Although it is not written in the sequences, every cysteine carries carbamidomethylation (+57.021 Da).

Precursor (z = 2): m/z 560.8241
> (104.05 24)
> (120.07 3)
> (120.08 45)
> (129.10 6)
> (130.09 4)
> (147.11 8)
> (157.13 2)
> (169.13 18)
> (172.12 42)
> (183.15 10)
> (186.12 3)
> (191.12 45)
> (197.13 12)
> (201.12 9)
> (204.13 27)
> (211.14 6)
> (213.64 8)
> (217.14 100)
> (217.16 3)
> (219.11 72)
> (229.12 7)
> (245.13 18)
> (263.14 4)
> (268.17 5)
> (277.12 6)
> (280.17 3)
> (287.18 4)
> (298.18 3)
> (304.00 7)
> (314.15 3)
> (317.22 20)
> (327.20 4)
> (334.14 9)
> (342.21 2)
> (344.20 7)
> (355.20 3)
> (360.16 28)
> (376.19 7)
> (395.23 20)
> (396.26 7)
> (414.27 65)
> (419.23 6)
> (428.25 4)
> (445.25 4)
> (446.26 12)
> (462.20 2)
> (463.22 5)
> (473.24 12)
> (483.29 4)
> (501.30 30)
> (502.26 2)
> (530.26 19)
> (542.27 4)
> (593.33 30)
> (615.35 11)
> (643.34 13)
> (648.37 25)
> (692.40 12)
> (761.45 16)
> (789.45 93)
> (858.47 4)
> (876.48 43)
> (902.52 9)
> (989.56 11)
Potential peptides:
* FAIPVFEGIK | 0.98
Error: +0.7 ppm | Share of listed intensity explained: 42% | Backbone bonds with an ion: 7 of 9 | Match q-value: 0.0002
Ions assigned: 789.45 [y(7)], 219.11 [b(2)], 120.08 [Imm-F], 191.12 [a(2)], 593.33 [y(5)], 395.23 [y(7)²⁺], 317.22 [y(3)], 530.26 [int PVFEG], 643.34 [int PVFEGI], 692.40 [y(6)], 446.26 [y(4)], 473.24 [int PVFE], 334.14 [int FEG], 147.11 [y(1)], 376.19 [int VFE], 344.20 [int PVF], 129.10 [y(1)-H2O], 130.09 [y(1)-NH3], 428.25 [y(4)-H2O]

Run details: The biological source of the sample is Helicobacter cinaedi CCUG 18818 = ATCC BAA-847. The sample: strain: ATCC BAA-847. The enzyme used for digestion was trypsin. For these measurements the instrument was Q Exactive HF.